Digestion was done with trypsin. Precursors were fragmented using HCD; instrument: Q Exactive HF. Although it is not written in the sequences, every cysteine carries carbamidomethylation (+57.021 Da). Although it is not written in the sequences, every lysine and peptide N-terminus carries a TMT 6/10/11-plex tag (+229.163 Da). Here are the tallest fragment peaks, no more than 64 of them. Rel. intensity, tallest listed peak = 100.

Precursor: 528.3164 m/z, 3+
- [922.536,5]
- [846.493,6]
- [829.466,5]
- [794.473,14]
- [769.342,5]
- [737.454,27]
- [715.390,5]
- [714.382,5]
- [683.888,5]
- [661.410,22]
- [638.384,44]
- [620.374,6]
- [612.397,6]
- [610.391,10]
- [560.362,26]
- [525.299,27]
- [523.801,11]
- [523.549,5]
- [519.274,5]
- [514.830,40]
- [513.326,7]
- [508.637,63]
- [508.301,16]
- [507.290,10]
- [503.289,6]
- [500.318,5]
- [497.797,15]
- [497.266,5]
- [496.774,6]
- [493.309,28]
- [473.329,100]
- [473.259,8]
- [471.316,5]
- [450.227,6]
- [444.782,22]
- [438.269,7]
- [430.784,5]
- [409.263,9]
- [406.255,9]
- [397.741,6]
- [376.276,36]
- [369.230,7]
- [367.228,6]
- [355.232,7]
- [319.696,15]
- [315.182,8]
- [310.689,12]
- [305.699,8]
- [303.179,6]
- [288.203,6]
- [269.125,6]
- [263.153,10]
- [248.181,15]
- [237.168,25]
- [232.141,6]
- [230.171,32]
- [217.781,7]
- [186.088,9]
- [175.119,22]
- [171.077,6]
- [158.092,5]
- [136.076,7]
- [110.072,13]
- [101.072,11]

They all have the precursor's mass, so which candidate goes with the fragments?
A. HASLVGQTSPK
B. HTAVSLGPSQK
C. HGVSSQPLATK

A, which is HASLVGQTSPK.

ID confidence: 0.99
Fragment matches: immonium Q at 101.072 | immonium H at 110.072 | internal-GQ-CO at 158.092 | internal-GQ at 186.088 | tag ion at 230.171 | y2++ at 237.168 | b3++ at 263.153 | b4-H2O++ at 310.689 | b4++ at 319.696 | b1 at 367.228 | b5++ at 369.230 | y1 at 376.276 | b6++ at 397.741 | b2 at 438.269 | y2 at 473.329 | b8-H2O++ at 503.289 | b3-H2O at 507.290 | b3 at 525.299 | y3 at 560.362 | a4 at 610.391 | b4-H2O at 620.374 | b4 at 638.384 | y4 at 661.410 | b5 at 737.454 | b6 at 794.473 | y6-NH3 at 829.466 | y6 at 846.493 | b7 at 922.536